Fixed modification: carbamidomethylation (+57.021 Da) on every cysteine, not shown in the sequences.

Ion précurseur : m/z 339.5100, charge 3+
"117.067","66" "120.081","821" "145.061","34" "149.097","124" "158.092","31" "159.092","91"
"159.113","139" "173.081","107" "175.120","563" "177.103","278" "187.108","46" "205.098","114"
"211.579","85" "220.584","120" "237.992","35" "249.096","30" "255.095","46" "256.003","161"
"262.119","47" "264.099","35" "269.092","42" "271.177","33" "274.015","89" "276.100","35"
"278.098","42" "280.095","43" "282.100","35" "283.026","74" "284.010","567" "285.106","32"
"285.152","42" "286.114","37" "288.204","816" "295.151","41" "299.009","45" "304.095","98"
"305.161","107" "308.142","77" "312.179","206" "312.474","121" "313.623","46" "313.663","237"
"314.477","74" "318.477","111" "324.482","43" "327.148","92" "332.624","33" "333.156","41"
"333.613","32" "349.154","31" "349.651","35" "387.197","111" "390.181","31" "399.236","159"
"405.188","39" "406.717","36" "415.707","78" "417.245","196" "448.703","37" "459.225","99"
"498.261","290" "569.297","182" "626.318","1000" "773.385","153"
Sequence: VSGFGAWHR (very high)
Chemical formula: C47H65N15O11
Calculated monoisotopic mass: 1015.4988 Da
Error: +9.2 ppm
Explained intensity: 54%
Bond coverage: 8 of 8
Source protein: Anillin (ANLN, Q9NQW6)
Residues: 996-1004
Taxon: Homo sapiens
Neutral mass: 1015.508 Da
Order not shown by the fragments: none
Annotation: 175.120 y1, 312.179 y2, 498.261 y3, 569.297 y4, 285.152 y4^2+, 626.318 y5, 313.663 y5^2+, 773.385 y6, 387.197 y6^2+, 415.707 y7^2+, 459.225 y8^2+, 187.108 b2, 158.092 y1-NH3, 295.151 y2-NH3, 159.113 a2, 117.067 int(SG-CO), 145.061 int(SG), 177.103 int(GF-CO), 205.098 int(GF), 262.119 int(GFG), 333.156 int(GFGA), 349.154 int(SGFG), 120.081 immonium F, 159.092 immonium W

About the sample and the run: Sample: Homo sapiens. MS/MS fragmentation: HCD.